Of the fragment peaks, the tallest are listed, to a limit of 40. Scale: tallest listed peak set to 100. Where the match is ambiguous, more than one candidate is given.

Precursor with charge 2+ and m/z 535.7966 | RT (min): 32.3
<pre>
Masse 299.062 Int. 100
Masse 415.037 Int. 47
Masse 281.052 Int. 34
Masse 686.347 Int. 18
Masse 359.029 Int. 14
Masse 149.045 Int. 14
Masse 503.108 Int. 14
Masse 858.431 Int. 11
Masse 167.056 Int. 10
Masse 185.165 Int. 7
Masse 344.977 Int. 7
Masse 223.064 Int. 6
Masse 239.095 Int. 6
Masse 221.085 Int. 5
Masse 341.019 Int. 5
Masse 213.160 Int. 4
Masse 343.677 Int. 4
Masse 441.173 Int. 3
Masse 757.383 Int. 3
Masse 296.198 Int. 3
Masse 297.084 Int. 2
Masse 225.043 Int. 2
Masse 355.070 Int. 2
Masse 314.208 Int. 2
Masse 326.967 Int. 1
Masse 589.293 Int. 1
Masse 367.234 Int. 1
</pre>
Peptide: VITAPGGNDVK - 0.90
Modified residues: none
Precursor error: +1.7 ppm
Matched intensity: 16%
Neutral mass: 1069.579 Da
Order taken from the database: V1-I2, G6-K11
Identified fragments:
y7 686.347
y9 858.431
a2 185.165
b2 213.160
y7++ 343.677
y8 757.383
b3-H2O 296.198
b3 314.208
y6 589.293
b4-H2O 367.234

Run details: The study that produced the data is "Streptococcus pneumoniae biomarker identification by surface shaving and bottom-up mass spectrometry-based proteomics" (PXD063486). The material is from Streptococcus pneumoniae. The sample: strain: CCUG 17113; material: intact cells (surface-shaved peptides); medium: Columbia agar with 5% horse blood; time: 18 h (stationary phase); extract: trypsin surface shaving; method: Orbitrap Fusion Lumos, DDA. Proteins were proteolysed with trypsin.